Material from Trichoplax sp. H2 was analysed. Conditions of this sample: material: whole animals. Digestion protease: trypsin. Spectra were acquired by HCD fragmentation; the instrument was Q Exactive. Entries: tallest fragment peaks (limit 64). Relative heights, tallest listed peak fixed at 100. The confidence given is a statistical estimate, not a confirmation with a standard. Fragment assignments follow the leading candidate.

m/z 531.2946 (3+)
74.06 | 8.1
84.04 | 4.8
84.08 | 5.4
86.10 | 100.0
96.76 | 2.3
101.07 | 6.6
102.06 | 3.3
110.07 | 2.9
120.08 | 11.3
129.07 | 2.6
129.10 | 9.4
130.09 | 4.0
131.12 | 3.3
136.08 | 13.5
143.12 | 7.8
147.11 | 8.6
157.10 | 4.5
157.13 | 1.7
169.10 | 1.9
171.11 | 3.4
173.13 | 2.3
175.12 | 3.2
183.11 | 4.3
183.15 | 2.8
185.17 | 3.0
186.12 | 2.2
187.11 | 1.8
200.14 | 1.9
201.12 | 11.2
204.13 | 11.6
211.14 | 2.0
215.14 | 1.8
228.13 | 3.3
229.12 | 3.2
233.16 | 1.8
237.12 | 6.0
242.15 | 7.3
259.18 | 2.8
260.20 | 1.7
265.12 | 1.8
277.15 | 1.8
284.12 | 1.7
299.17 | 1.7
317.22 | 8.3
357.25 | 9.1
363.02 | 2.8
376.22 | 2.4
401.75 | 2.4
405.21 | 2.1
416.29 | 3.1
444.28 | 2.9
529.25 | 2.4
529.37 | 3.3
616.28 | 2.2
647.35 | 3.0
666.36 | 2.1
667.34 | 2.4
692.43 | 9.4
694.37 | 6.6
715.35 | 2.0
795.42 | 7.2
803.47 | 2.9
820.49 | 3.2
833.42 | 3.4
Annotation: 74.06 -> y1^2, 84.08 -> immonium K-NH3, 86.10 -> immonium L/I, 129.10 -> a2, 130.09 -> y1-NH3, 136.08 -> immonium Y, 143.12 -> internal GI-CO, 147.11 -> y1, 157.10 -> b2, 171.11 -> internal GI, 183.15 -> internal PL-CO, 200.14 -> a3, 211.14 -> internal PL, 215.14 -> internal IT, 228.13 -> b3, 237.12 -> internal TY-CO, 260.20 -> y2, 265.12 -> internal TY, 299.17 -> internal AIN, 357.25 -> y3, 444.28 -> y4, 666.36 -> b8-H2O, 667.34 -> b8-NH3, 694.37 -> y6, 795.42 -> y7
Top candidate: VGAINTAGITYSSPLK - 0.99
Modified residues: none
Explained intensity: 59%
Source protein: Uncharacterized protein (TRIADDRAFT_63461, B3RIV0)
Residues: 636-651
Neutral mass: 1590.862 Da
Order not shown by the fragments: V1-G2, I4-I9, Y11-S12
Likely also present: AGLQYLVIGK (2+, m/z 531.32): 129.07 -> b2, 204.13 -> y2, 242.15 -> b3, 317.22 -> y3, 416.29 -> y4, 529.37 -> y5, 692.43 -> y6, 820.49 -> y7